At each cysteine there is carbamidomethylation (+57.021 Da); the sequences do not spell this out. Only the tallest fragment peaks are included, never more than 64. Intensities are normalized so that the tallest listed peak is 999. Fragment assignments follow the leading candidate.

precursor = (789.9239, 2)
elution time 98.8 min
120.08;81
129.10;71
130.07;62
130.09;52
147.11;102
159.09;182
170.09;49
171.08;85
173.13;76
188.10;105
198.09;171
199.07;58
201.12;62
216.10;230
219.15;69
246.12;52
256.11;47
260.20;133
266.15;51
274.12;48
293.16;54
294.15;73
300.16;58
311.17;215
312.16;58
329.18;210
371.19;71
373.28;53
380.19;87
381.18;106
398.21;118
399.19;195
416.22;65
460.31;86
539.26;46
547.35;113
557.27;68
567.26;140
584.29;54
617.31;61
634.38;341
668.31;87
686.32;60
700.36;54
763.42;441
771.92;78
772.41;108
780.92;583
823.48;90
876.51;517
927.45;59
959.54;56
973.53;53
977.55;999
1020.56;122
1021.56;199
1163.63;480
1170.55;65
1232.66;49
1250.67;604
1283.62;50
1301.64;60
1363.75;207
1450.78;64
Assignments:
ion	m/z
y1	147.11
y2	260.20
y3	373.28
y4	460.31
y5	547.35
y6	634.38
y7	763.42
y8	876.51
y9	977.55
y10	1163.63
y11	1250.67
y12	1363.75
y13	1450.78
b2	216.10
b3	329.18
b4	416.22
y1-H2O	129.10
y1-NH3	130.09
y9-H2O	959.54
y11-H2O	1232.66
b2-H2O	198.09
b2-NH3	199.07
b3-H2O	311.17
b3-NH3	312.16
b4-H2O	398.21
b4-NH3	399.19
b5-H2O	584.29
b6-NH3	686.32
b8-H2O	927.45
b12-H2O	1301.64
a2	188.10
prec-H2O^2	780.92
int(SL-CO)	173.13
int(SL)	201.12
int(SW-CO)	246.12
int(SW-H2O)	256.11
int(SW)	274.12
imm W	159.09
Likeliest peptide: QSLSWTLESSSLLK
Reliability: 0.99
Modified residues: none | Elemental formula: C70H115N17O24 | Theoretical neutral mass: 1577.8301 Da | Error: +2.0 ppm | Explained intensity: 77% | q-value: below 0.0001 | Protein match: Conserved protein TB16.3 (TB16.3, O53519) | Protein positions: 76-89 | Taxon: Mycobacterium tuberculosis | Stretches of unproven order: none

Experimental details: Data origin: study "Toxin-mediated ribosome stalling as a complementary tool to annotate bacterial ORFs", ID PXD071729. The sample was obtained from Mycobacterium tuberculosis H37Rv. Digestion protease: trypsin. What were the spectra measured on? Orbitrap Eclipse.